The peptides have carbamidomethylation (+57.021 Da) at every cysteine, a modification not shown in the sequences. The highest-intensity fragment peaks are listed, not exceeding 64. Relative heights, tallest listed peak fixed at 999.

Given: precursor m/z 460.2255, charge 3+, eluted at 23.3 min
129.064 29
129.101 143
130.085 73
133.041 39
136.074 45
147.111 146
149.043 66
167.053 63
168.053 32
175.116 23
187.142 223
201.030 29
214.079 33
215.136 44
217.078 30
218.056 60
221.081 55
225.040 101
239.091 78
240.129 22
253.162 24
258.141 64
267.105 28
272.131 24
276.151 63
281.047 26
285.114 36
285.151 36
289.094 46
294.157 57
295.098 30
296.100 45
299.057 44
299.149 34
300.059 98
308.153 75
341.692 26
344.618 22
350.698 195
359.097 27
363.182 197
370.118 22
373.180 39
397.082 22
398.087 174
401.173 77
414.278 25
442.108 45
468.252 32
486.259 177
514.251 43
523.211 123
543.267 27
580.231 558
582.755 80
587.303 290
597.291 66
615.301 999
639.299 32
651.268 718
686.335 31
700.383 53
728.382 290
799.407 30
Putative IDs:
* TIRDEIAGCSEK, 99%
Mods: only the fixed ones
Elemental formula: C55H95N17O22S
Error: -0.8 ppm
Explained intensity: 74%
Backbone bonds with an ion: 10 of 11
Measured neutral mass: 1377.655 Da
Fragment ions: {"615.301": "b5", "651.268": "y6", "580.231": "y5", "587.303": "a5", "728.382": "b6", "187.142": "a2", "363.182": "y3", "486.259": "b4", "147.111": "y1", "129.101": "y1-H2O", "523.211": "y4", "582.755": "y10(2+)", "401.173": "RDE internal", "308.153": "b5(2+)", "130.085": "y1-NH3", "597.291": "b5-H2O", "258.141": "y2-H2O", "276.151": "y2", "218.056": "GC internal", "700.383": "a6", "289.094": "AGC internal", "215.136": "b2", "514.251": "IRDE internal", "133.041": "imm C(cam)", "299.149": "b5-H2O(2+)", "639.299": "y11(2+)", "468.252": "b4-H2O", "217.078": "SE internal", "129.064": "AG internal", "272.131": "RD internal"}

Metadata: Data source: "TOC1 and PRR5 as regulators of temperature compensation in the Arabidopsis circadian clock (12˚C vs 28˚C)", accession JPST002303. In terms of species, the sample is from Arabidopsis thaliana. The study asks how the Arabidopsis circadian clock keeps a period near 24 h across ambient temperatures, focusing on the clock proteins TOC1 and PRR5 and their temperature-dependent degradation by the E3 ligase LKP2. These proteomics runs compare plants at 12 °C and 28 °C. The proteins were cleaved with trypsin. The peptide ions were fragmented by HCD; the mass spectrometer was Orbitrap Exploris 480.